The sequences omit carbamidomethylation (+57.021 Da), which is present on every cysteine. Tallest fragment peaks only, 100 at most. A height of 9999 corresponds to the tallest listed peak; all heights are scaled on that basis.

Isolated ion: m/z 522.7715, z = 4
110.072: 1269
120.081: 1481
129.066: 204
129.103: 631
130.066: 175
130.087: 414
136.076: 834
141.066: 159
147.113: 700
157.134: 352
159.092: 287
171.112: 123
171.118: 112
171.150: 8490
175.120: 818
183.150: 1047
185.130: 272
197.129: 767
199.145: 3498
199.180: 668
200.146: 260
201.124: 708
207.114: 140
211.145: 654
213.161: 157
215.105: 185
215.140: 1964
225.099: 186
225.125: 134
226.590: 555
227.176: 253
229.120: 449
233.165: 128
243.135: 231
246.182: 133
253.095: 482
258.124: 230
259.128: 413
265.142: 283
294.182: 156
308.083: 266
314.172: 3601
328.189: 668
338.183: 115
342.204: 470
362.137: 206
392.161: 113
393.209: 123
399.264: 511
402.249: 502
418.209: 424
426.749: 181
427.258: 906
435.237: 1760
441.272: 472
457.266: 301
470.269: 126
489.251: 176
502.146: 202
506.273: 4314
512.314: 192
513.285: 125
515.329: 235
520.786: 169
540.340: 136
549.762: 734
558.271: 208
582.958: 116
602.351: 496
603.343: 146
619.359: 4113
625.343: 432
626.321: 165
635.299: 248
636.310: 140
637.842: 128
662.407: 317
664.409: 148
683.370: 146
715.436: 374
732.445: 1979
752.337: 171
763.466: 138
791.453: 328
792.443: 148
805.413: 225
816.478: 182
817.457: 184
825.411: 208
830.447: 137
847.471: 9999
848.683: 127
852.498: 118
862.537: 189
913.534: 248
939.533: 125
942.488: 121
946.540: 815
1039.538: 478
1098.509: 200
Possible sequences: {"LIDHFGMAYTSHILDQVK": "90%"}
Calculated mass: 2087.0510 Da; Error: +2.8 ppm; Explained intensity: 13%; Cleavages seen: 12 of 17; Protein: DNA-directed RNA polymerase subunit beta'' (rpoC2, P56764); Protein's organism: Arabidopsis thaliana; Measured neutral mass: 2087.057 Da; Stretches of unproven order: G6-M7, A8-Y9, L14-Q16
Assignments:
immonium F: 120.081
immonium H: 110.072
immonium Y: 136.076
y1: 147.113
a2: 199.180
y1-H2O: 129.103
y5: 602.351
b3: 342.204
y1-NH3: 130.087
y6: 715.436
b2: 227.176
y14++: 805.413
y7++: 426.749
y9++: 520.786
b5: 626.321
y2: 246.182
y11++: 637.842
y8++: 470.269
y8: 939.533
y7: 852.498
y15+++: 582.958
Probably co-isolated: VVDLLAPYR [z=2] - y1 175.120, b2 199.145, b3 314.172, y2 338.183, b4 427.258, y3 435.237, y4 506.273, b5 540.340, y5 619.359, y6 732.445, y7 847.471, y8 946.540

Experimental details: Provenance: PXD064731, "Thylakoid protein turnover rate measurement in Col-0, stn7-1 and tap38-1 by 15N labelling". Species of origin: Arabidopsis thaliana. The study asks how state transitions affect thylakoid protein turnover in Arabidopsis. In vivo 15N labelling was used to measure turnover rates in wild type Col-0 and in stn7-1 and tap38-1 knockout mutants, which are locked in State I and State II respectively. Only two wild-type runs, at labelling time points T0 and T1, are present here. The sample: strain: Col-0; genotype: wild type; treatment: 15N metabolic labelling. Cleavage enzyme: trypsin. MS/MS on Orbitrap Exploris 240, fragmentation by HCD.